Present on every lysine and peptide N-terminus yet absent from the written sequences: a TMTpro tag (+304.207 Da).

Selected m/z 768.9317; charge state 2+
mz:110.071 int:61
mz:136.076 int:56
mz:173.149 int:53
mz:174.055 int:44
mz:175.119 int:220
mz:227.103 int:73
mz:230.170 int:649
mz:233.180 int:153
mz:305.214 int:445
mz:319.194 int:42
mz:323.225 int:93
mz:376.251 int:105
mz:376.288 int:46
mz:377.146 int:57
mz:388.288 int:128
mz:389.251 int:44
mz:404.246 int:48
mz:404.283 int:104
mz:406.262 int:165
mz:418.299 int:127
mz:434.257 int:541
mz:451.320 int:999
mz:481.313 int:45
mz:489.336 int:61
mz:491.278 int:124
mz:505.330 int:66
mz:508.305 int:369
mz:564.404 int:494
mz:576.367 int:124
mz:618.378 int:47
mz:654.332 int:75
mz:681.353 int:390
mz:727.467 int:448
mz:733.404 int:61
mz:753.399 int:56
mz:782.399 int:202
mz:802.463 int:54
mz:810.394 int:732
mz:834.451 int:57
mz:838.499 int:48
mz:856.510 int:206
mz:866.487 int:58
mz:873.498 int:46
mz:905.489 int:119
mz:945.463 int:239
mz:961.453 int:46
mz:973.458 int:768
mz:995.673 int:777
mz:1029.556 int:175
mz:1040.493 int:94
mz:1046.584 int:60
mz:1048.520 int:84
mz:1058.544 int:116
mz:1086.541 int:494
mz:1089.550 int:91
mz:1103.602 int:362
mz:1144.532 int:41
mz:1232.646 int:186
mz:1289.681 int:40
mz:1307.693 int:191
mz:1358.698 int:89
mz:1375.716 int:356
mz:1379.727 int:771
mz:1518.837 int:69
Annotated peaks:
  136.076 Y immonium
  305.214 whole tag
  377.146 int. GW(+3.99)E
  406.262 a1+
  434.257 b1+
  451.320 y1+
  491.278 b2+
  564.404 y2+
  681.353 b3+
  727.467 y3+
  782.399 a4+
  810.394 b4+
  838.499 y4-H2O+
  856.510 y4+
  945.463 a5+
  973.458 b5+
  1029.556 y5-NH3+
  1046.584 y5+
  1058.544 a6+
  1086.541 b6+
  1103.602 y6+
Rank 1: EGW(+3.99)EYLK - 90%
Modified residues: oxidation to kynurenine on W3 | Molecular formula: C59[13C]14H111N11[15N]4O20 | Precursor error: +0.5 ppm | Bond coverage: 6 of 6 | Measured neutral mass: 1535.849 Da | Residues whose order the peaks leave open: none

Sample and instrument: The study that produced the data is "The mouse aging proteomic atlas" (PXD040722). The sample comes from Mus musculus. Experimental condition: strain: C57BL/6J; genotype: wild type; mixed in run: ages 6, 15, 24 and 30 months. The digesting enzyme was trypsin. The peptides were measured on Orbitrap Fusion Lumos.